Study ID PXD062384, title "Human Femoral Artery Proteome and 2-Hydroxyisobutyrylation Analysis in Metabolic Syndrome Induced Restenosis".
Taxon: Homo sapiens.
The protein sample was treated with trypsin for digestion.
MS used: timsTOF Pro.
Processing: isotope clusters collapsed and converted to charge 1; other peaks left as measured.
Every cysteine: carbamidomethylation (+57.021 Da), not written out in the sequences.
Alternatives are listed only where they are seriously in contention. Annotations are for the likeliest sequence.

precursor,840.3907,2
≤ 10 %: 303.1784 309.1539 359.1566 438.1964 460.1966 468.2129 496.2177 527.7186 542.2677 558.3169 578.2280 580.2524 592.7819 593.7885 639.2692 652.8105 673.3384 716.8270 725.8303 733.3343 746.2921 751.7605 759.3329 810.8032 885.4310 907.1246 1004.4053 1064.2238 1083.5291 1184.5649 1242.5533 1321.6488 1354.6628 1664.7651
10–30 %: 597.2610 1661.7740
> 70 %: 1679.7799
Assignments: 558.3169 (y(4)+); 673.3384 (y(5)+); 885.4310 (y(7)+); 1083.5291 (y(9)+); 542.2677 (y(9)++); 1184.5649 (y(10)+); 592.7819 (y(10)++); 1321.6488 (y(11)+); 725.8303 (y(12)++); 359.1566 (b(3)+); 496.2177 (b(4)+); 597.2610 (b(5)+); 652.8105 (y(11)-NH3++); 716.8270 (y(12)-H2O++); 438.1964 (b(8)-NH3++); 1679.7799 (precursor+)
Top hit: TQEHTPTPDDHVFR
P(correct): 99%
Modifications: none; Monoisotopic mass: 1678.7699 Da; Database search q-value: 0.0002; Taxon: Homo sapiens; Precursor neutral mass: 1678.767 Da; Residues the ladder does not order: T1-Q2, P6-T7, P8-D9, H11-R14